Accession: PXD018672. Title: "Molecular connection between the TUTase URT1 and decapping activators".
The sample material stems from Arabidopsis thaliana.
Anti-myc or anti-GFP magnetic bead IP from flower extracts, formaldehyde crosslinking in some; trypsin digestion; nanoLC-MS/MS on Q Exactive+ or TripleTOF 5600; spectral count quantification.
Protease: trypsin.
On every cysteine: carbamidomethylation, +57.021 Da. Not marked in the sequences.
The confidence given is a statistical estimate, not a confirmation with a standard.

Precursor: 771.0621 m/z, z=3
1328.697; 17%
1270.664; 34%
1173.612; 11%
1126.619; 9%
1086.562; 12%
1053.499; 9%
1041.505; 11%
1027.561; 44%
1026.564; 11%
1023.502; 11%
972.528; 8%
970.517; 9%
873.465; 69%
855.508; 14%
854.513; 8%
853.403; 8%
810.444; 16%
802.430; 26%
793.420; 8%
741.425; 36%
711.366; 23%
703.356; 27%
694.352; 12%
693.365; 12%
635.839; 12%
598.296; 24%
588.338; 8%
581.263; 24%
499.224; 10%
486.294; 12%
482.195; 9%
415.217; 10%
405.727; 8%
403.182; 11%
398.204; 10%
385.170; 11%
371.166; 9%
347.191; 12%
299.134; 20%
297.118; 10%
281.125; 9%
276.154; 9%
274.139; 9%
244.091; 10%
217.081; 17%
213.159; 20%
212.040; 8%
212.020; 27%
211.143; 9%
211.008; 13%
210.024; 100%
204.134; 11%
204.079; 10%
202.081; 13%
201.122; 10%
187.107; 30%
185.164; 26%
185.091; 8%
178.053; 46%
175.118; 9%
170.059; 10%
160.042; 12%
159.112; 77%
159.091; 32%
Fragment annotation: 276.154 -> y2 +EK | 347.191 -> y3 +A | 588.338 -> y5 +QL | 703.356 -> y6 +D | 802.430 -> y7 +V | 873.465 -> y8 +A | 972.528 -> y9 +V | 1086.562 -> y10 +N | 1173.612 -> y11 +S | 1270.664 -> y12 +P | 635.839 -> y12^2+ | 371.166 -> b4 | 499.224 -> b5 +Q | 598.296 -> b6 +V | 711.366 -> b7 +L | 810.444 -> b8 +V | 1041.505 -> b10 +CA | 297.118 -> b3-NH3 | 482.195 -> b5-NH3 | 581.263 -> b6-NH3 | 693.365 -> b7-H2O | 694.352 -> b7-NH3 | 793.420 -> b8-NH3 | 1023.502 -> b10-H2O | 281.125 -> int(PSN-H2O) | 299.134 -> int(PSN) | 398.204 -> int(PSNV)
Sequence: QGQGQVLVCAPSNVAVDQLAEK
Match confidence: high, 99%
Molecular formula: C97H163N29O34S; Calculated monoisotopic mass: 2310.1638 Da; Error: +0.3 ppm; Protein match: Regulator of nonsense transcripts 1 homolog (UPF1, Q9FJR0); Observed mass: 2310.164 Da; Residues whose order the peaks leave open: Q1-G4, C9-A10, Q18-L19, E21-K22